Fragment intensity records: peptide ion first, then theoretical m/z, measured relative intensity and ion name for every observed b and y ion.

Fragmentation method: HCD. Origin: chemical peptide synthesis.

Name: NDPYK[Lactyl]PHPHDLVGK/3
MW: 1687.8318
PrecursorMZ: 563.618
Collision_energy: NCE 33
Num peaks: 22
147.113 169 y(1)
204.134 478 y(2)
230.077 428 b(2)
303.203 146 y(3)
327.130 53 b(3)
334.690 46 y(6)²⁺
383.216 358 y(7)²⁺
416.287 158 y(4)
451.746 199 y(8)²⁺
490.193 16 b(4)
500.272 306 y(9)²⁺
600.330 302 y(10)²⁺
668.373 150 y(6)
681.862 275 y(11)²⁺
730.388 590 y(12)²⁺
743.360 21 b(12)²⁺
765.425 900 y(7)
787.902 12 y(13)²⁺
902.484 100 y(8)
999.537 999 y(9)
1199.653 89 y(10)
1362.716 28 y(11)

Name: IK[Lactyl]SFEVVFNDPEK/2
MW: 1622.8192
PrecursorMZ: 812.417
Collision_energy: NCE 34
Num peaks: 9
147.113 999 y(1)
314.207 674 b(2)
373.208 568 y(3)
401.239 275 b(3)
602.278 264 y(5)
749.346 485 y(6)
848.415 730 y(7)
947.483 266 y(8)
1310.626 878 y(11)

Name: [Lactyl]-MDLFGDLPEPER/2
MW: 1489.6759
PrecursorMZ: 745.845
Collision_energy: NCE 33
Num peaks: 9
175.119 221 y(1)
401.214 357 y(3)
627.310 831 y(5)
740.394 579 y(6)
855.421 127 y(7)
912.442 832 y(8)
1059.510 999 y(9)
1172.595 68 y(10)
1287.622 280 y(11)

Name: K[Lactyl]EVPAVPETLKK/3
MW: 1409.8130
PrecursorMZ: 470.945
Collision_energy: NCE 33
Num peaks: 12
147.113 831 y(1)
275.208 117 y(2)
330.166 481 b(2)
358.221 563 y(6)²⁺
388.292 70 y(3)
429.234 954 b(3)
443.274 112 y(8)²⁺
489.340 283 y(4)
597.324 689 b(5)
618.382 143 y(5)
696.393 110 b(6)
715.435 999 y(6)

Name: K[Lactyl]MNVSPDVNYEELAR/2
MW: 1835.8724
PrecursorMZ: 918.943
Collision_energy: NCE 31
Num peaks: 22
175.119 422 y(1)
246.156 116 y(2)
332.164 768 b(2)
359.240 231 y(3)
446.207 999 b(3)
472.231 20 b(8)²⁺
488.283 128 y(4)
545.275 313 b(4)
603.293 19 y(10)²⁺
632.307 140 b(5)
646.810 34 y(11)²⁺
696.344 34 y(12)²⁺
780.389 79 y(6)
894.432 80 y(7)
993.500 197 y(8)
1057.498 11 b(9)
1108.527 70 y(9)
1205.580 607 y(10)
1292.612 359 y(11)
1391.680 94 y(12)
1505.723 67 y(13)
1636.764 6 y(14)

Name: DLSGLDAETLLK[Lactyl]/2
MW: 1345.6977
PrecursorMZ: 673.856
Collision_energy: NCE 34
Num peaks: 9
229.118 999 b(2)
316.150 357 b(3)
373.172 385 b(4)
675.392 228 y(5)
746.429 548 y(6)
861.456 829 y(7)
974.540 326 y(8)
1031.562 597 y(9)
1118.594 806 y(10)

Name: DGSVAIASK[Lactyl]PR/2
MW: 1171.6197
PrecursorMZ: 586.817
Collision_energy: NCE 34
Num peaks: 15
173.056 74 b(2)
175.119 146 y(1)
260.088 316 b(3)
272.172 193 y(2)
359.156 91 b(4)
372.224 12 y(6)²⁺
430.193 149 b(5)
472.288 86 y(3)
543.277 17 b(6)
559.320 360 y(4)
630.357 908 y(5)
743.441 704 y(6)
814.478 999 y(7)
913.547 105 y(8)
1000.579 14 y(9)

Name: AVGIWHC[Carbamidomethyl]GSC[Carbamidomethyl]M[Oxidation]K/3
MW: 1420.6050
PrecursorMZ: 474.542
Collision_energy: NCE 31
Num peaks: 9
147.113 436 y(1)
171.113 999 b(2)
228.134 146 b(3)
294.148 87 y(2)
341.218 11 b(4)
541.204 49 y(8)²⁺
598.232 555 y(5)
824.387 2 b(7)
895.322 2 y(7)

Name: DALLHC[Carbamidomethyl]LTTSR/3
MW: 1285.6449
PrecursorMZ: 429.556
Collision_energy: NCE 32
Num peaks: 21
175.119 293 y(1)
182.103 3 y(3)²⁺
187.071 352 b(2)
232.627 15 y(4)²⁺
262.151 68 y(2)
300.155 40 b(3)
363.199 220 y(3)
369.184 51 y(6)²⁺
412.210 164 b(7)²⁺
413.239 2 b(4)
437.714 999 y(7)²⁺
464.246 332 y(4)
494.256 399 y(8)²⁺
550.298 49 b(5)
550.798 285 y(9)²⁺
577.330 253 y(5)
586.316 16 y(10)²⁺
710.329 18 b(6)
737.361 477 y(6)
874.420 129 y(7)
987.504 14 y(8)

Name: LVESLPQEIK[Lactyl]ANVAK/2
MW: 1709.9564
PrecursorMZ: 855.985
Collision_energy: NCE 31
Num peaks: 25
147.113 106 y(1)
213.160 556 b(2)
218.150 155 y(2)
317.218 36 y(3)
342.202 161 b(3)
429.234 315 b(4)
431.261 84 y(4)
502.298 186 y(5)
542.318 36 b(5)
585.330 237 y(10)²⁺
641.872 30 y(11)²⁺
685.388 25 y(12)²⁺
702.414 169 y(6)
747.414 14 b(13)²⁺
749.909 9 y(13)²⁺
815.499 117 y(7)
896.472 19 b(8)
944.541 150 y(8)
1072.600 42 y(9)
1169.652 999 y(10)
1280.710 9 b(11)
1282.737 28 y(11)
1369.769 97 y(12)
1498.811 45 y(13)
1597.880 4 y(14)

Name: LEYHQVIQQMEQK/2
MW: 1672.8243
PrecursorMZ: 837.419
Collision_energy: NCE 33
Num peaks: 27
147.113 361 y(1)
243.134 514 b(2)
275.171 443 y(2)
396.189 35 y(6)²⁺
404.214 317 y(3)
406.197 57 b(3)
506.267 164 b(8)²⁺
535.254 457 y(4)
543.256 504 b(4)
570.296 114 b(9)²⁺
634.824 529 y(10)²⁺
635.816 102 b(10)²⁺
663.313 285 y(5)
671.315 999 b(5)
716.356 233 y(11)²⁺
770.383 997 b(6)
791.372 422 y(6)
883.467 600 b(7)
904.456 719 y(7)
1003.524 798 y(8)
1011.526 355 b(8)
1131.583 786 y(9)
1139.584 295 b(9)
1268.642 332 y(10)
1270.625 181 b(10)
1399.667 172 b(11)
1431.705 44 y(11)